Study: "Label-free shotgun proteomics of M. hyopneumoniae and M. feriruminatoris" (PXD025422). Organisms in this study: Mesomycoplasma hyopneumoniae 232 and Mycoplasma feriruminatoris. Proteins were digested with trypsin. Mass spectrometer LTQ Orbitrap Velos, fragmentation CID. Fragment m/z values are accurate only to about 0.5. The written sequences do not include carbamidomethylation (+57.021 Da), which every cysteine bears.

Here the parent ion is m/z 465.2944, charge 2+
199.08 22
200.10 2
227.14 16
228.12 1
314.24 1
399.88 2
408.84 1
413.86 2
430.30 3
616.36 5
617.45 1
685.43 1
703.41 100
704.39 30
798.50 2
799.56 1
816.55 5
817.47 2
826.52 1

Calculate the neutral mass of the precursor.
928.574 Da. Working: subtract the proton mass 1.00728 from the m/z, then multiply by 2.

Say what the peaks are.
{"y4": 430.30, "y5": 616.36, "y6": 703.41, "y7": 816.55, "b2": 227.14, "b3": 314.24, "y6-H2O": 685.43, "y7-H2O": 798.50, "a2": 199.08, "y5 13C": 617.45, "y6 13C": 704.39, "y7 13C": 817.47}

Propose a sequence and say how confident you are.
IISWGLLK
ID confidence: confident, 99%

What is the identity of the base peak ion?
m/z 703.41 = y6; the last 6 residues (SWGLLK), charge 1+.

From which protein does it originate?
ATP F0F1 synthase subunit alpha (FEF30_02985, A0ABD4SWP4, Mesomycoplasma hyopneumoniae), residues 417 to 424.

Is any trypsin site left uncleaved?
It has none.

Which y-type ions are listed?
y4, y5, y6 and y7.